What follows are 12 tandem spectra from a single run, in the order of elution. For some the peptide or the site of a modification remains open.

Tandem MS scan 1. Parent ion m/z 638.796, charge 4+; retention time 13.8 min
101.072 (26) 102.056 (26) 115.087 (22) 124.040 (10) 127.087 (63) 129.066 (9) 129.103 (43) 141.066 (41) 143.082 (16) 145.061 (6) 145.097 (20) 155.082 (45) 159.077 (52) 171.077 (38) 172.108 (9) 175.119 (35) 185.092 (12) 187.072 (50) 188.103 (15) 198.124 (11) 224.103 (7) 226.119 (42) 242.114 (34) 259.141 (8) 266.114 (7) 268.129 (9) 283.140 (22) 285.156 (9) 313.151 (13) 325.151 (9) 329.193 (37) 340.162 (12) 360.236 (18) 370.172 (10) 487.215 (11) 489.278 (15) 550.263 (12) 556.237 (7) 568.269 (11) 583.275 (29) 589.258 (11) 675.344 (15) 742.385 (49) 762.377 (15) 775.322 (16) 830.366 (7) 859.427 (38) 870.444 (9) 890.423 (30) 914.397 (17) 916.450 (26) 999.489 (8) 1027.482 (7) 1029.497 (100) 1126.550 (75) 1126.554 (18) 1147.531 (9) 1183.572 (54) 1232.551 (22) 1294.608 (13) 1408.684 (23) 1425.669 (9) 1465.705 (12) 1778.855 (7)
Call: unknown

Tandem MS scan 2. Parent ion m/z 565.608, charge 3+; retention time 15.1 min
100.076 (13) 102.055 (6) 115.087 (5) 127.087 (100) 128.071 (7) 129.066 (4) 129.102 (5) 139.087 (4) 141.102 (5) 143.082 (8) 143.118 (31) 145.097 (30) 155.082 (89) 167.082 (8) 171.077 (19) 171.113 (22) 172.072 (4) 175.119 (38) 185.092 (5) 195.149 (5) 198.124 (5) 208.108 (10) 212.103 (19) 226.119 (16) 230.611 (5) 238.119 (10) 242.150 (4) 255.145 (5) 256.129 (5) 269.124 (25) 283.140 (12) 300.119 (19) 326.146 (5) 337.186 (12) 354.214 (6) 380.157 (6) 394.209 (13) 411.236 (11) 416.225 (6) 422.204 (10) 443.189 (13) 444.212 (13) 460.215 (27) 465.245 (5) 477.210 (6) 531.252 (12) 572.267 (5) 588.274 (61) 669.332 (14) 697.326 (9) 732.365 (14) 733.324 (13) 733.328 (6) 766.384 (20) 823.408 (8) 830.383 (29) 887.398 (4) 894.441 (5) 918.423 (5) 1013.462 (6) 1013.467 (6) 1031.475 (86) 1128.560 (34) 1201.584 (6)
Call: no reliable match

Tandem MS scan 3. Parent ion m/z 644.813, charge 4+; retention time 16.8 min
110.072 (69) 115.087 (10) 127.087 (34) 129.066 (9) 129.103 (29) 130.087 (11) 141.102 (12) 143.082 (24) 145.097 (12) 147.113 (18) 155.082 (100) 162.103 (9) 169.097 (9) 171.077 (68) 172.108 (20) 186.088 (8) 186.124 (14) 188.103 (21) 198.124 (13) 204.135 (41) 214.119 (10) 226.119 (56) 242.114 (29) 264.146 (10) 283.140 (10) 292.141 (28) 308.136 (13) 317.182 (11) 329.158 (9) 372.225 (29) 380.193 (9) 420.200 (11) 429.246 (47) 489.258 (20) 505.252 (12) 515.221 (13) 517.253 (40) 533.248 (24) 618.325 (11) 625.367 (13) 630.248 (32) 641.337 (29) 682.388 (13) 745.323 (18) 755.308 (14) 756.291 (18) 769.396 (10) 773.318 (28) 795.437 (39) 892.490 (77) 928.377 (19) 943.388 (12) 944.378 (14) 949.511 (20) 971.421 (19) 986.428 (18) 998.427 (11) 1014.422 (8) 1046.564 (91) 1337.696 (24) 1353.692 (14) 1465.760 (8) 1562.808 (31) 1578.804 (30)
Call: GDRGENGSP[+15.9949]GAPGAPGHPGPP[+15.9949]GPVGPAGK
Confidence: fair
Ions assigned:
mz,ion
147.113,y(1)
204.135,y(2)
372.225,y(4)
429.246,y(5)
625.367,y(7)
682.388,y(8)
795.437,y(9)
892.490,y(10)
949.511,y(11)
1046.564,y(12)
1337.696,y(15)
1465.760,y(17)
489.258,y(17)^3
1562.808,y(18)
329.158,b(3)
515.221,b(5)
773.318,b(8)
943.388,b(10)
1014.422,b(11)
129.103,y(1)-18
130.087,y(1)-17
186.124,y(2)-18
755.308,b(8)-18
756.291,b(8)-17
745.323,a(8)
986.428,a(11)
127.087,internal PG-28
129.066,internal GA
141.102,internal AP-28
143.082,internal P[+15.9949]G-28
155.082,internal PG
169.097,internal AP
171.077,internal P[+15.9949]G
226.119,internal GAP
242.114,internal P[+15.9949]GA
283.140,internal GAPG
292.141,internal PGH
380.193,internal PGAPG
517.253,internal PGAPGH
110.072,H immonium

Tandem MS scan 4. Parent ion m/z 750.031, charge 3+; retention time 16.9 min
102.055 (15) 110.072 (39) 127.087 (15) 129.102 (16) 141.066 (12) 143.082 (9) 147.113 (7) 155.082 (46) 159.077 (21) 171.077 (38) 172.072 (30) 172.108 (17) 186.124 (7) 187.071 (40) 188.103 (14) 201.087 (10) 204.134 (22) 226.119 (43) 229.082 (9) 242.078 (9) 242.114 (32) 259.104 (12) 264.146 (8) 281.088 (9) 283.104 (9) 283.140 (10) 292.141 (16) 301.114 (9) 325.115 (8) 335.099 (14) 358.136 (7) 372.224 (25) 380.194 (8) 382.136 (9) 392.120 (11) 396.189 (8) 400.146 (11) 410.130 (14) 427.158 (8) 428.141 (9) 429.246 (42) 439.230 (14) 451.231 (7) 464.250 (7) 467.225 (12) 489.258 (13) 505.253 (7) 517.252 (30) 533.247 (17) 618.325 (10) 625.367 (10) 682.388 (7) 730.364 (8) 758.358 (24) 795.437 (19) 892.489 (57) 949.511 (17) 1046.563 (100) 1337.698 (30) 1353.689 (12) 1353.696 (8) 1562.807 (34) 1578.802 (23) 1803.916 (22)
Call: GENGSPGAP[+15.9949]GAPGHPGPP[+15.9949]GPVGPAGK
Confidence: speculative
Runners-up: GENGSP[+15.9949]GAPGAPGHPGPP[+15.9949]GPVGPAGK, speculative; GENGSPGAPGAP[+15.9949]GHPGPP[+15.9949]GPVGPAGK, speculative
Ions assigned, assuming the first:
mz,ion
147.113,y(1)
204.134,y(2)
372.224,y(4)
429.246,y(5)
625.367,y(7)
682.388,y(8)
795.437,y(9)
892.489,y(10)
949.511,y(11)
1046.563,y(12)
1337.698,y(15)
1578.802,y(18)
1803.916,y(21)
187.071,b(2)
301.114,b(3)
358.136,b(4)
129.102,y(1)-18
186.124,y(2)-18
283.104,b(3)-18
427.158,b(5)-18
428.141,b(5)-17
159.077,a(2)
127.087,internal PG-28
143.082,internal P[+15.9949]G-28
155.082,internal PG
171.077,internal P[+15.9949]G
172.072,internal NG
226.119,internal PGA
242.114,internal GSP
259.104,internal NGS
283.140,internal GAPG
292.141,internal PGH
396.189,internal PGAP[+15.9949]G
464.250,internal PP[+15.9949]GPV
467.225,internal PGAP[+15.9949]GA
533.247,internal P[+15.9949]GAPGH
102.055,E immonium
110.072,H immonium

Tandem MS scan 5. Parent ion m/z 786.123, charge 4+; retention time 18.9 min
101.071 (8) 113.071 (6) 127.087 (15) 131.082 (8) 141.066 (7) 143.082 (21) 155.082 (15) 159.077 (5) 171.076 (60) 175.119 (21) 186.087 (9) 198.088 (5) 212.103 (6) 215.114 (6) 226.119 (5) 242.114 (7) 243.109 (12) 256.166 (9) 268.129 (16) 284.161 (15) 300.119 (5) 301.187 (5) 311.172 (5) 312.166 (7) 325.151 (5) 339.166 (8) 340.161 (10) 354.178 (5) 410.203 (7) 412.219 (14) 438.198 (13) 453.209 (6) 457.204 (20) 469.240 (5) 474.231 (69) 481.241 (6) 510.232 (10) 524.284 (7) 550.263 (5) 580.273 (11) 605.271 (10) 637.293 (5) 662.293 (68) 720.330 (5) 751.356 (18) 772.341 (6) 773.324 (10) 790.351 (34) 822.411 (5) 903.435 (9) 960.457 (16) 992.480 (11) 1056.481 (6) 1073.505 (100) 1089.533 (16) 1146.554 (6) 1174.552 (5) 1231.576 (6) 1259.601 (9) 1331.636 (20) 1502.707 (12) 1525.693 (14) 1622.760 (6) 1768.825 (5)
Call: GGAGPP[+15.9949]GPEGGKGPAGAP[+15.9949]GPP[+15.9949]GAAGTP[+15.9949]GLQGMP[+15.9949]GER
Confidence: fair
Ions assigned:
mz,ion
175.119,y(1)
474.231,y(4)
605.271,y(5)
662.293,y(6)
790.351,y(7)
903.435,y(8)
960.457,y(9)
1073.505,y(10)
1174.552,y(11)
1231.576,y(12)
1146.554,y(25)^2
186.087,b(3)
243.109,b(4)
340.161,b(5)
453.209,b(6)
510.232,b(7)
1331.636,b(17)
751.356,b(19)^2
1768.825,b(22)
457.204,y(4)-17
772.341,y(7)-18
773.324,y(7)-17
1056.481,y(10)-17
1622.760,y(17)-18
215.114,a(4)
312.166,a(5)
127.087,internal GP-28
131.082,internal GT-28
141.066,internal GT-18
143.082,internal AA
155.082,internal GP
159.077,internal GT
171.076,internal P[+15.9949]G
226.119,internal AGP
242.114,internal GAP[+15.9949]
268.129,internal GPP[+15.9949]
284.161,internal P[+15.9949]GL
300.119,internal P[+15.9949]GE
325.151,internal GPP[+15.9949]G
339.166,internal AGPP[+15.9949]
410.203,internal PAGAP[+15.9949]
412.219,internal P[+15.9949]GLQ
438.198,internal P[+15.9949]GPP[+15.9949]G
469.240,internal PEGGK
101.071,Q immonium

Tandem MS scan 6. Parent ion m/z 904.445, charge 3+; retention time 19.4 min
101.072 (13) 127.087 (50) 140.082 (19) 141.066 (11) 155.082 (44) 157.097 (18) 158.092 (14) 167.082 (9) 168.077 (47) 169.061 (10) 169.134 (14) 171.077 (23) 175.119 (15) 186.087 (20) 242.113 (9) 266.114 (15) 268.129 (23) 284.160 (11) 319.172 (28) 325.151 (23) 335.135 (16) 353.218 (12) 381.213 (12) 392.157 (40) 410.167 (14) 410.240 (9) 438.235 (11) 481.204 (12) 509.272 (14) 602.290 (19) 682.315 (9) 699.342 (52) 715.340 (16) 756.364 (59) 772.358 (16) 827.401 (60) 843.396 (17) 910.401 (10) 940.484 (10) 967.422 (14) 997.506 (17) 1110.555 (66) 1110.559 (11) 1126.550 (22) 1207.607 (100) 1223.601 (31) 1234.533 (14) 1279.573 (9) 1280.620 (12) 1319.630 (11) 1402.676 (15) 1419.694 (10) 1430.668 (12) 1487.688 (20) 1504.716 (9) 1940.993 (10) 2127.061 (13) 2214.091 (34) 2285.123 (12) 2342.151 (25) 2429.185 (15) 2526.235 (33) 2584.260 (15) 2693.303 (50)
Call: QGPSGASGERGPP[+15.9949]GPVGPP[+15.9949]GLAGPPGESGR
Confidence: fair
Ions assigned:
mz,ion
175.119,y(1)
319.172,y(3)
602.290,y(6)
699.342,y(7)
756.364,y(8)
827.401,y(9)
940.484,y(10)
997.506,y(11)
1110.555,y(12)
1207.607,y(13)
1940.993,y(21)
2127.061,y(23)
2214.091,y(24)
2285.123,y(25)
2342.151,y(26)
2429.185,y(27)
2526.235,y(28)
186.087,b(2)
1504.716,b(17)
682.315,y(7)-17
168.077,b(2)-18
169.061,b(2)-17
266.114,b(3)-17
410.167,b(5)-17
481.204,b(6)-17
910.401,b(10)-17
967.422,b(11)-17
1430.668,b(16)-17
715.340,b(16)-18^2
1487.688,b(17)-17
101.072,a(1)
158.092,a(2)
127.087,internal GP-28
155.082,internal GP
157.097,internal VG
171.077,internal P[+15.9949]G
242.113,internal GPS
268.129,internal GPP[+15.9949]
284.160,internal P[+15.9949]GL
325.151,internal GPP[+15.9949]G
381.213,internal PP[+15.9949]GL
509.272,internal PP[+15.9949]GLAG

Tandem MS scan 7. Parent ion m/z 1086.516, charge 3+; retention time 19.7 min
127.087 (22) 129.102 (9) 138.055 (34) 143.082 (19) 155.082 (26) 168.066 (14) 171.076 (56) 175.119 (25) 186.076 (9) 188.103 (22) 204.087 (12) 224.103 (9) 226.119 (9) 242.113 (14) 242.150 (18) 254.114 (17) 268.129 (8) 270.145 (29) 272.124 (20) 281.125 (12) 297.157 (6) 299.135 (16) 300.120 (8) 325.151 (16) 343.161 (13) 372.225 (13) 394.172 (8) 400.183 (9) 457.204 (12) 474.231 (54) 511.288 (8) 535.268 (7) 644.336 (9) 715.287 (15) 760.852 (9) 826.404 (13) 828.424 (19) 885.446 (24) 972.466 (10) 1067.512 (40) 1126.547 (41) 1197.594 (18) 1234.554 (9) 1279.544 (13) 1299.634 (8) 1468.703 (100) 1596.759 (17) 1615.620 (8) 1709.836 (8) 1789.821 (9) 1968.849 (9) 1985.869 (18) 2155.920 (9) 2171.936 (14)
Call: GPSGP[+15.9949]P[+15.9949]GPDGNKGEP[+15.9949]GVLGAP[+15.9949]GTAGPSGPSGLP[+15.9949]GER
Confidence: speculative
Runners-up: GPSGPP[+15.9949]GP[+15.9949]DGNKGEP[+15.9949]GVLGAP[+15.9949]GTAGPSGPSGLP[+15.9949]GER, speculative
Ions assigned, assuming the first:
mz,ion
175.119,y(1)
474.231,y(4)
644.336,y(6)
828.424,y(8)
885.446,y(9)
972.466,y(10)
535.268,y(11)^2
1126.547,y(12)
1197.594,y(13)
1468.703,y(16)
1596.759,y(18)
1709.836,y(19)
1067.512,y(35)^3
155.082,b(2)
242.113,b(3)
299.135,b(4)
1279.544,b(14)
1789.821,b(20)
457.204,y(4)-17
224.103,b(3)-18
281.125,b(4)-18
394.172,b(5)-18
127.087,a(2)
143.082,internal GP[+15.9949]-28
171.076,internal GP[+15.9949]
226.119,internal AGP
242.150,internal LGA
254.114,internal P[+15.9949]GT-18
268.129,internal P[+15.9949]GP
270.145,internal P[+15.9949]GV
272.124,internal P[+15.9949]GT
300.120,internal GEP[+15.9949]
343.161,internal AP[+15.9949]GT
400.183,internal P[+15.9949]GTAG
511.288,internal P[+15.9949]GVLGA

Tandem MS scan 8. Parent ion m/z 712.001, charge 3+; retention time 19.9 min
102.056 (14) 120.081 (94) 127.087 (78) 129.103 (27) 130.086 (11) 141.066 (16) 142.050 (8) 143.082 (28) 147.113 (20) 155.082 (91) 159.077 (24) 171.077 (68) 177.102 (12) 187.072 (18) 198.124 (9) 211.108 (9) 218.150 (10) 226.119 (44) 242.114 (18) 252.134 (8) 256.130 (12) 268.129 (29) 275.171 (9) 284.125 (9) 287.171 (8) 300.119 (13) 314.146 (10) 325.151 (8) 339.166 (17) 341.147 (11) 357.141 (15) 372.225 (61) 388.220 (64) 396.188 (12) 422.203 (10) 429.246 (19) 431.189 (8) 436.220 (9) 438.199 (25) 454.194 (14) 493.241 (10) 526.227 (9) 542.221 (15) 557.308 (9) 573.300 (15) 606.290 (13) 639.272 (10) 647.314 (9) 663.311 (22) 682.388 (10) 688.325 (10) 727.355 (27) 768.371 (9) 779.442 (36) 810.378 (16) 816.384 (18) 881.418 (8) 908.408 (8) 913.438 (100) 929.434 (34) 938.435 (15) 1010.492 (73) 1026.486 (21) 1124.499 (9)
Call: GEP[+15.9949]GPP[+15.9949]GPAGFAGPPGADGQP[+15.9949]GAK
Confidence: tentative
Ions assigned:
mz,ion
147.113,y(1)
218.150,y(2)
275.171,y(3)
388.220,y(4)
573.300,y(6)
688.325,y(7)
816.384,y(9)
913.438,y(10)
1010.492,y(11)
187.072,b(2)
300.119,b(3)
357.141,b(4)
454.194,b(5)
1124.499,b(13)
129.103,y(1)-18
130.086,y(1)-17
663.311,y(15)-17^2
159.077,a(2)
226.119,internal GPA
242.114,internal P[+15.9949]GA
252.134,internal GPP
268.129,internal P[+15.9949]GP
325.151,internal GPP[+15.9949]G
339.166,internal P[+15.9949]GPA
341.147,internal PGAD
396.188,internal P[+15.9949]GPAG
436.220,internal PP[+15.9949]GPA
438.199,internal P[+15.9949]GPP[+15.9949]G
493.241,internal PP[+15.9949]GPAG
526.227,internal PGADGQ
102.056,E immonium
120.081,F immonium

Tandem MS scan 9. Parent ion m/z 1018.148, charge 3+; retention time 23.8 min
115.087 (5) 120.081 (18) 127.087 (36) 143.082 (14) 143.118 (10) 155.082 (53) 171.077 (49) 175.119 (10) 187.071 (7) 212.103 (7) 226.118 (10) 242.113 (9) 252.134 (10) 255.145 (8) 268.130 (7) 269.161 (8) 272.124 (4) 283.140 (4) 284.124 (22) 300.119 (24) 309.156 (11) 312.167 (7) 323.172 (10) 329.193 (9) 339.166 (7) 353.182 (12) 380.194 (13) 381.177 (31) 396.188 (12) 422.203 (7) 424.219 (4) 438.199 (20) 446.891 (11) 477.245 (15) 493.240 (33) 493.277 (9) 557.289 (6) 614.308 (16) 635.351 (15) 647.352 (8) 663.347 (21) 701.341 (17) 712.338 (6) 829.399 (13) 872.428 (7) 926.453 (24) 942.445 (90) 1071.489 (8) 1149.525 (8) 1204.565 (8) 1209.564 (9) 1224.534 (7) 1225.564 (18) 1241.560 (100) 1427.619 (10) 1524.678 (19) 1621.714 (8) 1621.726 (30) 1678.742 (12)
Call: GLP[+15.9949]GPPGAPGPQGFQGPPGEP[+15.9949]GEP[+15.9949]GASGPMGPR
Confidence: speculative
Runners-up: GLPGPP[+15.9949]GAPGPQGFQGPPGEP[+15.9949]GEP[+15.9949]GASGPMGPR, speculative
Ions assigned, assuming the first:
mz,ion
175.119,y(1)
329.193,y(3)
557.289,y(5)
614.308,y(6)
701.341,y(7)
829.399,y(9)
942.445,y(10)
1071.489,y(11)
1241.560,y(13)
1427.619,y(15)
1524.678,y(16)
1621.726,y(17)
1678.742,y(18)
663.347,b(8)
255.145,y(2)-17
312.167,y(3)-17
1224.534,y(13)-17
323.172,b(4)-18
143.118,a(2)
635.351,a(8)
127.087,internal GP-28
143.082,internal P[+15.9949]G-28
155.082,internal GP
171.077,internal P[+15.9949]G
187.071,internal GE
226.118,internal PQ
242.113,internal P[+15.9949]GA
252.134,internal GPP
268.130,internal P[+15.9949]GP
283.140,internal GPQ
284.124,internal PGE
300.119,internal GEP[+15.9949]
309.156,internal GPPG
380.194,internal PGPQ
381.177,internal PPGE
422.203,internal P[+15.9949]GPPG
477.245,internal PPGAPG
493.240,internal P[+15.9949]GPPGA
120.081,F immonium

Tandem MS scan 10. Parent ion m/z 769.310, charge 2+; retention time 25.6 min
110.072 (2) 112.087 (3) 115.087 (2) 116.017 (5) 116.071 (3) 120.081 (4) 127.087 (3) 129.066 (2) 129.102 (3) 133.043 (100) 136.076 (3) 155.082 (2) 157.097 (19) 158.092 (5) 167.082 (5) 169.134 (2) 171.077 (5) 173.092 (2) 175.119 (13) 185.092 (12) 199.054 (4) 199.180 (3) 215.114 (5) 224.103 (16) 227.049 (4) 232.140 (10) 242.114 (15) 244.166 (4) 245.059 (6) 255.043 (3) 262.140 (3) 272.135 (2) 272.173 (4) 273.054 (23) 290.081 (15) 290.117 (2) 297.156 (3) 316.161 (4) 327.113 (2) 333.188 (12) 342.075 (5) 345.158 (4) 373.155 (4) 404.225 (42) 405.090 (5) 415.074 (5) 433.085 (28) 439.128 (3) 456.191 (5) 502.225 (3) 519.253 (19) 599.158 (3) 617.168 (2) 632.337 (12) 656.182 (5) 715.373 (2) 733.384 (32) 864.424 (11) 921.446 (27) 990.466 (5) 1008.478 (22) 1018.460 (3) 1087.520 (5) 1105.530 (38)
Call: C[+39.9949]EC[+57.0215]PSGMTLDATGR
Confidence: fair
Ions assigned:
mz,ion
175.119,y(1)
232.140,y(2)
333.188,y(3)
404.225,y(4)
519.253,y(5)
632.337,y(6)
733.384,y(7)
864.424,y(8)
921.446,y(9)
1008.478,y(10)
1105.530,y(11)
273.054,b(2)
433.085,b(3)
617.168,b(5)
158.092,y(1)-17
215.114,y(2)-17
316.161,y(3)-17
502.225,y(5)-17
715.373,y(7)-18
990.466,y(10)-18
1087.520,y(11)-18
255.043,b(2)-18
415.074,b(3)-18
599.158,b(5)-18
656.182,b(6)-18
116.017,a(1)
245.059,a(2)
405.090,a(3)
155.082,internal AT-18
157.097,internal PS-28
167.082,internal PS-18
173.092,internal AT
185.092,internal PS
224.103,internal PSG-18
242.114,internal PSG
290.081,internal EC[+57.0215]
290.117,internal GMT
373.155,internal PSGM
112.087,R-17 immonium
133.043,C(cam) immonium

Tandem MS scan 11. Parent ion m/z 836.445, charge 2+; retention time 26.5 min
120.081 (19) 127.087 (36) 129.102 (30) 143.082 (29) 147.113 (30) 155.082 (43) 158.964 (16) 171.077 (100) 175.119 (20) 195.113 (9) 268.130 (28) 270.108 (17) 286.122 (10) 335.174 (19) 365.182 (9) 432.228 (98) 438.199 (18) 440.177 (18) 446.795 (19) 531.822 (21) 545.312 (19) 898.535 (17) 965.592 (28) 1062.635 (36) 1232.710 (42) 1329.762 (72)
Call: GDP[+15.9949]GPP[+15.9949]GPPPIILPGMK
Confidence: fair
Ions assigned:
mz,ion
147.113,y(1)
335.174,y(3)
432.228,y(4)
545.312,y(5)
965.592,y(9)
1062.635,y(10)
531.822,y(10)^2
1232.710,y(12)
1329.762,y(13)
440.177,b(5)
129.102,y(1)-18
127.087,internal GP-28
143.082,internal P[+15.9949]G-28
155.082,internal GP
171.077,internal P[+15.9949]G
195.113,internal PP
268.130,internal P[+15.9949]GP
286.122,internal PGM
365.182,internal PP[+15.9949]GP
438.199,internal P[+15.9949]GPP[+15.9949]G

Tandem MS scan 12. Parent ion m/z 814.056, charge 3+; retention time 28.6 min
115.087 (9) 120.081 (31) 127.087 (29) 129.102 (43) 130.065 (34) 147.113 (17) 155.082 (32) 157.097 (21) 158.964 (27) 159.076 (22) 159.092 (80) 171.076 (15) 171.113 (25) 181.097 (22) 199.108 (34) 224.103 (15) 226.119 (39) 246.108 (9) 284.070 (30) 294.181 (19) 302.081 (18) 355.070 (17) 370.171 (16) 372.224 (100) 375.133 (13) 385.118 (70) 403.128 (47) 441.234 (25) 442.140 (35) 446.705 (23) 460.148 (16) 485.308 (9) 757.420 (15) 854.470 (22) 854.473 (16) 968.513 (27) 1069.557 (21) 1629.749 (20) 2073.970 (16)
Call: C[+39.9949]SATGSPTPTLEWTGGPSGQLPQK
Confidence: tentative
Ions assigned:
mz,ion
147.113,y(1)
372.224,y(3)
485.308,y(4)
757.420,y(7)
854.473,y(8)
968.513,y(10)
1069.557,y(11)
302.081,b(3)
403.128,b(4)
460.148,b(5)
129.102,y(1)-18
284.070,b(3)-18
385.118,b(4)-18
442.140,b(5)-18
375.133,a(4)
127.087,internal GP-28
155.082,internal GP
159.076,internal SA
171.113,internal PT-28
181.097,internal PT-18
199.108,internal PT
226.119,internal PQ
246.108,internal TGS
370.171,internal PSGQ
441.234,internal PTLE
159.092,W immonium

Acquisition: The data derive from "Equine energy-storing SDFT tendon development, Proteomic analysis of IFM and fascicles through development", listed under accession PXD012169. The sample was sourced from Equus caballus. Conditions of this sample: material: superficial digital flexor tendon interfascicular matrix; time: 1-2 years. Protease used: trypsin. Measurements were performed with Q Exactive as the instrument.